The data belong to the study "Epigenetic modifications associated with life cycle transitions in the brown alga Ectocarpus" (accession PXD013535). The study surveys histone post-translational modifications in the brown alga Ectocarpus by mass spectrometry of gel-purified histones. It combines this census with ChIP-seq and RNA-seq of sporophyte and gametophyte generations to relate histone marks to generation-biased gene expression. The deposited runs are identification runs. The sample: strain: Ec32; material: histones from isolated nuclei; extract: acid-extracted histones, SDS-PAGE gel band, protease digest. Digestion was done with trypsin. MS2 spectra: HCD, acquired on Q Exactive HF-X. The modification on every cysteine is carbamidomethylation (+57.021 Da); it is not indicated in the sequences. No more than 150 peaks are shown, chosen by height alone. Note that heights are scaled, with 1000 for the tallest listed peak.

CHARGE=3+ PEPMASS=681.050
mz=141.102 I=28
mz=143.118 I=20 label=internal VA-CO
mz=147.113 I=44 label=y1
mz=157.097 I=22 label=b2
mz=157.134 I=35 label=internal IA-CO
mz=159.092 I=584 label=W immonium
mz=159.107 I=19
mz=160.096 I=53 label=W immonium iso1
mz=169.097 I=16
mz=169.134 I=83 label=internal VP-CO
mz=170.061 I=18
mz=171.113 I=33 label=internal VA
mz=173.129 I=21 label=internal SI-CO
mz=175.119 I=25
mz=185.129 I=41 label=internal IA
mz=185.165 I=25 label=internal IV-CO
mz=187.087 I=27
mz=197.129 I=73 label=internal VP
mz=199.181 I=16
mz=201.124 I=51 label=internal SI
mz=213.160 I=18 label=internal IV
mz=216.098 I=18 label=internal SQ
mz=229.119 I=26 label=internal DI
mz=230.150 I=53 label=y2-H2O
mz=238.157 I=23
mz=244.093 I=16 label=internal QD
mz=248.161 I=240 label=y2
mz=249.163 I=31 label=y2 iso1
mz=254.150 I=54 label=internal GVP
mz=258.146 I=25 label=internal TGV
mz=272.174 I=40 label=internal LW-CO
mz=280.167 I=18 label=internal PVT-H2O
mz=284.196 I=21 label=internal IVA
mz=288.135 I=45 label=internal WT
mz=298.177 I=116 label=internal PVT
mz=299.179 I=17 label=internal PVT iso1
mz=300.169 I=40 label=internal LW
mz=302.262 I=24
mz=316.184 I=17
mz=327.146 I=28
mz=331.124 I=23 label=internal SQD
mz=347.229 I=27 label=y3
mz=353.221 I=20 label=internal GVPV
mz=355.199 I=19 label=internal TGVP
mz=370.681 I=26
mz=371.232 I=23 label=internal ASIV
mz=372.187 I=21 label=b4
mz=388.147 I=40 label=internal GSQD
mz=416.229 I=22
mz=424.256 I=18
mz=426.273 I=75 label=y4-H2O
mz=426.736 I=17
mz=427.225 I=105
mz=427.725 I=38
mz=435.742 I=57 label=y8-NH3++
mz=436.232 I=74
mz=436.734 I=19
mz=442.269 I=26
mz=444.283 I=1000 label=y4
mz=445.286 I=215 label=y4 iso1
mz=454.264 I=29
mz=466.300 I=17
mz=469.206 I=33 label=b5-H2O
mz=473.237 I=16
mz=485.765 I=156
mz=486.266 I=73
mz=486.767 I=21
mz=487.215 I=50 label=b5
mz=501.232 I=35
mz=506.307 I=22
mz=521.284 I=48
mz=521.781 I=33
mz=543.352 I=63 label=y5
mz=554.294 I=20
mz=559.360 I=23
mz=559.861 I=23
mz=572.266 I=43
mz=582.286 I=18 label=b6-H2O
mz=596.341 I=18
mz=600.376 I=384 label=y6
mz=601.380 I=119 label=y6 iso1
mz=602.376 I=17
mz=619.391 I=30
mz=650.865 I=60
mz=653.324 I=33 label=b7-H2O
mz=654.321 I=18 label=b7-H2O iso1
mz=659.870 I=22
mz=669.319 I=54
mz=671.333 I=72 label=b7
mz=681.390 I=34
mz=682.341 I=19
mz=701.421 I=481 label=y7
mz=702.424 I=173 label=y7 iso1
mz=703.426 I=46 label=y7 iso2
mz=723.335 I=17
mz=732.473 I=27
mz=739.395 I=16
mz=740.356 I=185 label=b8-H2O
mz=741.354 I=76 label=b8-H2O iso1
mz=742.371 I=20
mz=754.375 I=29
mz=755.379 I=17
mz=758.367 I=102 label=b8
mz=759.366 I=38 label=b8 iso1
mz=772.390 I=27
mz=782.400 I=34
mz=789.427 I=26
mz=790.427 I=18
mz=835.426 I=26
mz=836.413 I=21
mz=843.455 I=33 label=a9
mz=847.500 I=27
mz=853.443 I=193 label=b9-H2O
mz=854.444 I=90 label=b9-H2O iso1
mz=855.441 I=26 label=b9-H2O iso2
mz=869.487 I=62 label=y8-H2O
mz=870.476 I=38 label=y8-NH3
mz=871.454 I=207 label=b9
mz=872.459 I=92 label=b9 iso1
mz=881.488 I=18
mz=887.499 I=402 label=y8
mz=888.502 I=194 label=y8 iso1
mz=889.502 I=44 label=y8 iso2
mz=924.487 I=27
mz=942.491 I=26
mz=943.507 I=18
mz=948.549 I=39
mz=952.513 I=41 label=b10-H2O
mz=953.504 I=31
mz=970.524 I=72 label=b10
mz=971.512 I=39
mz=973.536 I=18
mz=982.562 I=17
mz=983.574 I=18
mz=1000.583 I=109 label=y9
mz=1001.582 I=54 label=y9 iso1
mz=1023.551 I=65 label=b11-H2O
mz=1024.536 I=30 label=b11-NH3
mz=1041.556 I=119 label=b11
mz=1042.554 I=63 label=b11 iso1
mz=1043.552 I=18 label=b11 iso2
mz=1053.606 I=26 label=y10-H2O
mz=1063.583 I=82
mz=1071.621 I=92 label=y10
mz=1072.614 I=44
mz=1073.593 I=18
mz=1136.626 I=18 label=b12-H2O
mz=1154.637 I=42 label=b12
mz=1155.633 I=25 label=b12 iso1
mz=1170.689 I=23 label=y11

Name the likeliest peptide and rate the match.
VGSQDIASIVALWTGVPVTK [99%]

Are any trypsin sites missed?
No, none.